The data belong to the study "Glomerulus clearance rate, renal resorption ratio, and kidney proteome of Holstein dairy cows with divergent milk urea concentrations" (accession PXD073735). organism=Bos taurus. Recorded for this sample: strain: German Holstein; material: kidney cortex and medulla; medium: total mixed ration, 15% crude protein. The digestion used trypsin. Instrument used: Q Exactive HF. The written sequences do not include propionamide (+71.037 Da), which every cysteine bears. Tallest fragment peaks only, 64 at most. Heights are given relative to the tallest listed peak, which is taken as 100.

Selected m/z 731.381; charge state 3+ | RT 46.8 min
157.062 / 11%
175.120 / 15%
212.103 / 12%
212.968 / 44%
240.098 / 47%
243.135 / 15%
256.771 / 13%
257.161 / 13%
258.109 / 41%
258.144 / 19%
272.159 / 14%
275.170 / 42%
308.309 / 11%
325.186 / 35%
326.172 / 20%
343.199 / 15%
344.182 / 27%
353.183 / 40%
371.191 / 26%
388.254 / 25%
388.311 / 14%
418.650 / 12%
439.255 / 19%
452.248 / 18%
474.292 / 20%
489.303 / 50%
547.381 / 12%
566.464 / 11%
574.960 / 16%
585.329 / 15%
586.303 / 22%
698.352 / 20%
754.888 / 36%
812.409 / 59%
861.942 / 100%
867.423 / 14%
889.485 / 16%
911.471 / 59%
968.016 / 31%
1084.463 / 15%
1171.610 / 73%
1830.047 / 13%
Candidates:
#1 EQIVVDLSHPGVSKDDQVAR (0.90)
Modifications: none
Molecular formula: C93H154N28O33
Share of listed intensity explained: 53%
Bonds covered: 8 of 19
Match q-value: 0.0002
From protein: UDP-glucose 6-dehydrogenase (UGDH, P12378)
Location: 374-393
Species: Bos taurus
Measured neutral mass: 2191.121 Da
Interpreted peaks: y1 175.120; b2-H2O 240.098; b2 258.109; a3 343.199; b3-H2O 353.183; b3 371.191; b4-H2O 452.248; y11++ 586.303; y13++ 698.352; y14++ 754.888; y15++ 812.409; y16++ 861.942; y17++ 911.471; y18++ 968.016; y11 1171.610